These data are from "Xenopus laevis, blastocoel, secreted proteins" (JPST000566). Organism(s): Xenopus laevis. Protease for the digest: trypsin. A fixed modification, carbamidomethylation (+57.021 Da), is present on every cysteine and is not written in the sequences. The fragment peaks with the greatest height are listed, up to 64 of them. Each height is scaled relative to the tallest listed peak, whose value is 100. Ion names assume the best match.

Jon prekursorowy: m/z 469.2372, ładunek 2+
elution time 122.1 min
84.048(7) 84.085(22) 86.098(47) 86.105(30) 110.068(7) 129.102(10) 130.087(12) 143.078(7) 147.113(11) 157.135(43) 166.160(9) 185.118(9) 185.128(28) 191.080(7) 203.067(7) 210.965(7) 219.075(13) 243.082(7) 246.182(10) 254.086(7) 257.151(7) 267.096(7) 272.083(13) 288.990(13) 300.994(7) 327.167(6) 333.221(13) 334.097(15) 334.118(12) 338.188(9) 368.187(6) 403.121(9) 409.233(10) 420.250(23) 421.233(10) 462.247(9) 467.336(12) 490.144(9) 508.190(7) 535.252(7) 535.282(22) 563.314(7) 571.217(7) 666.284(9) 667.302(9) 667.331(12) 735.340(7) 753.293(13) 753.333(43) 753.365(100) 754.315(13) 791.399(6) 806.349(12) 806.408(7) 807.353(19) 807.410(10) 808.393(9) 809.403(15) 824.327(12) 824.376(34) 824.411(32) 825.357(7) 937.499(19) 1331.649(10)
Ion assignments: 147.11 (y1 +K), 246.18 (y2 +V), 333.22 (y3 +S), 420.25 (y4 +S), 535.28 (y5 +D), 753.33 (y7 +SM), 824.38 (y8 +A), 185.13 (b2 +LA), 129.10 (y1-H2O), 130.09 (y1-NH3), 735.34 (y7-H2O), 806.35 (y8-H2O), 807.35 (y8-NH3), 157.14 (a2), 86.10 (imm. L/I)
Candidates:
- LASMDSSVK (confidence 99%)
Precursor error: +1.3 ppm
Intensity explained: 36%
Backbone bonds with an ion: 7 of 8
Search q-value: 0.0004
Protein match: Cytosol aminopeptidase (lap3.L, A0A974I2Y8)
Organism: Xenopus laevis
Observed mass: 936.460 Da
Residues whose order the peaks leave open: S3-M4